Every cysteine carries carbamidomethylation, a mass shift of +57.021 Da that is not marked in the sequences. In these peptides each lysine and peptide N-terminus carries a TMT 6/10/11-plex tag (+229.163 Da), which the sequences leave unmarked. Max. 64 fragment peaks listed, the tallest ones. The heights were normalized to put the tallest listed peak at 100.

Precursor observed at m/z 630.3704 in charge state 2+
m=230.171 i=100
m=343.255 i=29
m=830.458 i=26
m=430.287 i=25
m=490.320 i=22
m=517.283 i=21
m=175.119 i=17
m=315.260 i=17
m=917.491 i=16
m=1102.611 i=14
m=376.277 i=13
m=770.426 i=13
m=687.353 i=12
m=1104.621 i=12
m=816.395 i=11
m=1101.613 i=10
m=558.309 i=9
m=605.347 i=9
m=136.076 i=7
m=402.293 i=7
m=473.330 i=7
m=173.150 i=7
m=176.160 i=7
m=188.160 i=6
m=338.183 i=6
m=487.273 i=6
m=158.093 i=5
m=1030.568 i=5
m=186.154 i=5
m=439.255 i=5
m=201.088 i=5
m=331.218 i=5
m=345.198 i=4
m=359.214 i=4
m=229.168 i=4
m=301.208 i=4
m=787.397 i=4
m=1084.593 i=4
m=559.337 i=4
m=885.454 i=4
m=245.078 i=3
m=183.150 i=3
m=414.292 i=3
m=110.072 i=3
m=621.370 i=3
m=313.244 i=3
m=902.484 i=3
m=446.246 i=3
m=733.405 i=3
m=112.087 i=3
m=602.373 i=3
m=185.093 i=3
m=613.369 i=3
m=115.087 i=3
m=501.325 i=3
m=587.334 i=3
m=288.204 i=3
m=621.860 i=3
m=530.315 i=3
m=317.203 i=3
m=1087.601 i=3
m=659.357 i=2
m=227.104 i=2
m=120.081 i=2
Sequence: LSPQDNK (0.99)
PTMs: only the fixed ones
Molecular formula: C49[13C]8H96N12[15N]2O17
Calculated monoisotopic mass: 1258.7287 Da
Intensity explained: 52%
Cleavages seen: 6 of 6
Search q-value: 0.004
Taxon: Saccharomyces cerevisiae
Fragment ions: 230.171 (cleaved tag); 315.260 (a1); 343.255 (b1); 376.277 (y1); 402.293 (a2); 430.287 (b2); 490.320 (y2); 587.334 (y3-H2O); 605.347 (y3); 621.370 (p-H2O++); 621.860 (p-NH3++); 733.405 (y4); 770.426 (b5); 830.458 (y5); 917.491 (y6)

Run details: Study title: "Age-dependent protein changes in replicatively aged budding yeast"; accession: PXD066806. Source organism: Saccharomyces cerevisiae. The study asks which nuclear proteins change in abundance in the earliest stages of replicative aging in budding yeast. Nuclei from young daughter cells (about 0-2 generations) and moderately aged mother cells (about 6-7 generations) from mini-chemostat aging devices were compared by TMT proteomics, with 5 biological replicates per group multiplexed together. Recorded for this sample: strain: BY4743 (diploid); material: isolated nuclei. Enzyme used for proteolysis: trypsin. The peptides were measured on Q Exactive.